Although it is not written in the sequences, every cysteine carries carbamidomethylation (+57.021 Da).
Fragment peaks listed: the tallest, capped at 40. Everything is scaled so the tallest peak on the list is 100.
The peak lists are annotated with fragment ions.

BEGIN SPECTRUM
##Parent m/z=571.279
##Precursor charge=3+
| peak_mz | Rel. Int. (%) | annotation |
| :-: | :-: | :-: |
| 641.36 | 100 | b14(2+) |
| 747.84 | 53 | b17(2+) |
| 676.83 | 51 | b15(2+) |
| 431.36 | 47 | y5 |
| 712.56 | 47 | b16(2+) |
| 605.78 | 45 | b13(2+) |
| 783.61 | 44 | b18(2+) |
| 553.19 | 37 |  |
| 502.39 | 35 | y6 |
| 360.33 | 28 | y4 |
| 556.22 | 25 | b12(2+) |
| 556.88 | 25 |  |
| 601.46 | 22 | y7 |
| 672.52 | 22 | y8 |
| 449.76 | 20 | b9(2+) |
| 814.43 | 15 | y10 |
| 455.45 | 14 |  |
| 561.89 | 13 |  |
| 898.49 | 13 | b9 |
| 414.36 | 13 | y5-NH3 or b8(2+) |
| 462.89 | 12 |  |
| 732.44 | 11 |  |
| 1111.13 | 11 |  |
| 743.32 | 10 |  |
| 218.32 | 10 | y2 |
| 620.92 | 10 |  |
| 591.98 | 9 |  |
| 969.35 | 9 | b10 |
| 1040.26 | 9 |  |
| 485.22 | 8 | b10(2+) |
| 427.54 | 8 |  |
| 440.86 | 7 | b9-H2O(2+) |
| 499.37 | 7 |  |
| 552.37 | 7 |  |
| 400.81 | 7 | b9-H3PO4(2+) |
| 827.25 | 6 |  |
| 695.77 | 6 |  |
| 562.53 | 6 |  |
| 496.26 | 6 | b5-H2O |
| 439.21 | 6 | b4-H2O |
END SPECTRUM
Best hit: TS(+79.97)TSGIEAAAAAVAAAAAK [outside chance, 35%]; alternatively T(+79.97)STSGIEAAAAAVAAAAAK [outside chance, 25%]; alternatively TSTS(+79.97)GIEAAAAAVAAAAAK [outside chance, 20%]; alternatively TST(+79.97)SGIEAAAAAVAAAAAK [outside chance, 15%]

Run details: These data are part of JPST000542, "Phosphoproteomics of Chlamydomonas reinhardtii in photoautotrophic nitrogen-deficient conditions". The study asks which phosphorylation events depend on the kinase TAR1 in Chlamydomonas reinhardtii under photoautotrophic nitrogen-deficient conditions with air containing 5% CO2. Wild type, the tar1-1 mutant and a third line (C1, probably a complemented line) were sampled at 0, 0.5 and 6 h, with four replicates each, for phosphoproteomics. Conditions of this sample: organism: Chlamydomonas reinhardtii; material: cells; genotype: wild type; medium: photoautotrophic, nitrogen-deficient, air with 5% CO2. Protease used: trypsin. Instrument of acquisition: LTQ Orbitrap. Fragments were measured at unit resolution, so match them within 0.5 m/z.